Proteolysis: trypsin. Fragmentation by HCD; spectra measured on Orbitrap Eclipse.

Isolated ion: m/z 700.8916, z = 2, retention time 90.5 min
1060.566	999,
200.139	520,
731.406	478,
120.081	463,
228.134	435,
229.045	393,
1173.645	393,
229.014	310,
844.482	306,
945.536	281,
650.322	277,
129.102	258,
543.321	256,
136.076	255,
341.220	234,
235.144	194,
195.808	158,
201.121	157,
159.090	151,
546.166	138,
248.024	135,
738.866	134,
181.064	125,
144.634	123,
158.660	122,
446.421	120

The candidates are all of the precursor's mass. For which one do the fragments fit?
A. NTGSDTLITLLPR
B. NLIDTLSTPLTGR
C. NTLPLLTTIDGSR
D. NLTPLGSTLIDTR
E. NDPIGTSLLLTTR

Option B. How many b and y ions match? 0 for A, 8 for B, 0 for C, 2 for D and 0 for E.

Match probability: 0.99
Peak identities:
200.139: a2+
201.121: internal-LS
228.134: b2+
341.220: b3+
543.321: y5+
731.406: y7+
844.482: y8+
945.536: y9+
1060.566: y10+
1173.645: y11+